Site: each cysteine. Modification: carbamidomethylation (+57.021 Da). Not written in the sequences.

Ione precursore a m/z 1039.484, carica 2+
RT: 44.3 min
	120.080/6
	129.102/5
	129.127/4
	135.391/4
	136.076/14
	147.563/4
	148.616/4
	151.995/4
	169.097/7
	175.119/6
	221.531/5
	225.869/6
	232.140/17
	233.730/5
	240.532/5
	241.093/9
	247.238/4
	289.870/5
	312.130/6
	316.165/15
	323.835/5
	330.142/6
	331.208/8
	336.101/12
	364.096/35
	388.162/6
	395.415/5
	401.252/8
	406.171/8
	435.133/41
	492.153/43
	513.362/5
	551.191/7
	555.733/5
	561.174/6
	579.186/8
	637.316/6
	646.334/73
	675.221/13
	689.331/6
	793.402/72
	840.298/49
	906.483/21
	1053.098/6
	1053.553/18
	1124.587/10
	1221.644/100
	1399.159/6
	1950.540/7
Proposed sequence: CGYAGSNFPAFIFPSMVGR
Match confidence: high, 99%
Mods: only the fixed ones
Elemental formula: C95H136N24O25S2
Monoisotopic mass: 2076.9550 Da
Cleavages seen: 9 of 18
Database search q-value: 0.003
Order not shown by the fragments: C1-F8, P14-M16
Marked peaks: 1221.644 -> y11, 646.334 -> y6, 793.402 -> y7, 840.298 -> b8-NH3, 906.483 -> y8, 1053.553 -> y9, 232.140 -> y2, 316.165 -> FPA internal, 136.076 -> immonium Y, 1124.587 -> y10, 406.171 -> GSNF internal, 331.208 -> y3, 169.097 -> PA internal, 175.119 -> y1, 330.142 -> AGSN internal, 120.080 -> immonium F

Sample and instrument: The proteins were cleaved with trypsin. Acquisition instrument: Orbitrap Fusion.